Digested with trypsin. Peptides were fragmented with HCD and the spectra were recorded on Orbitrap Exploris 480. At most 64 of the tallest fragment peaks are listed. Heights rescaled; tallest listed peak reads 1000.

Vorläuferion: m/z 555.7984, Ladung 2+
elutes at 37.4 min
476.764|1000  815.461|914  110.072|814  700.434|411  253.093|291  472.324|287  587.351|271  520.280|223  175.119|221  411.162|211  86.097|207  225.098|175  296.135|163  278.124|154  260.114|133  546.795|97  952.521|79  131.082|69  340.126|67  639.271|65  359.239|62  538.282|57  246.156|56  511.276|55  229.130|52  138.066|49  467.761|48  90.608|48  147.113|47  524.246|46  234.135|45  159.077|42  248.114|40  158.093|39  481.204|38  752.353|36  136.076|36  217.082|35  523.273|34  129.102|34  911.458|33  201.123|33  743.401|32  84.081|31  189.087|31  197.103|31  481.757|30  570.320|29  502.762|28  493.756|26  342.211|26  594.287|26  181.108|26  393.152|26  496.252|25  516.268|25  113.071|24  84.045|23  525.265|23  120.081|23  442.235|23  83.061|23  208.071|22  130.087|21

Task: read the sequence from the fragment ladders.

Precursor neutral mass is 1109.582 Da (m/z 555.7984, charge state 2+).

y ladder from the C-terminus, baseline water + proton = 19.018:
y1 175.119: +156.101 = R
y2 246.156: +71.037 = A
y3 359.239: +113.083 = L/I
y4 472.324: +113.085 = L/I
y5 587.351: +115.027 = D
y6 700.434: +113.083 = L/I
y7 815.461: +115.027 = D
y8 952.521: +137.060 = H
From the final y ion to the whole peptide (MH+): 158.07 = a mass that would fit A + S, or G + T

b series, N-terminal residue first, counted from a proton (1.007):
b2 159.077: +158.070 = a mass that would fit A + S, or G + T
b3 296.135: +137.058 = H
b4 411.162: +115.027 = D
b5 524.246: +113.084 = L/I
b6 639.271: +115.025 = D
b7 752.353: +113.082 = L/I
What remains between the final b ion and the whole peptide (MH+, less water)? 340.23 = an unread stretch

Together the steps give <gap 158.070>HDLDLLAR, with each open stretch written as its mass. L is written for L/I.

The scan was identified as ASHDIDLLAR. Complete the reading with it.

AS weighs 158.069, for the gap of 158.070.
Its calculated mass is 1109.583 Da, and the precursor gives 1109.582.

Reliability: 0.99
Peaks accounted for: {"L/I immonium": 86.097, "H immonium": 110.072, "a2": 131.082, "y1-NH3": 158.093, "b2": 159.077, "y1": 175.119, "int(SH-CO)": 197.103, "int(SH)": 225.098, "y2-NH3": 229.130, "y2": 246.156, "int(HD)": 253.093, "b3-H2O": 278.124, "b3": 296.135, "int(SHD)": 340.126, "y3-NH3": 342.211, "y3": 359.239, "b4-H2O": 393.152, "b4": 411.162, "y8-H2O^2": 467.761, "y4": 472.324, "y8^2": 476.764, "int(HDID)": 481.204, "a5": 496.252, "y9-H2O^2": 511.276, "y9^2": 520.280, "b5": 524.246, "parent-H2O^2": 546.795, "y5-NH3": 570.320, "y5": 587.351, "b6": 639.271, "y6": 700.434, "b7": 752.353, "y7": 815.461, "y8": 952.521}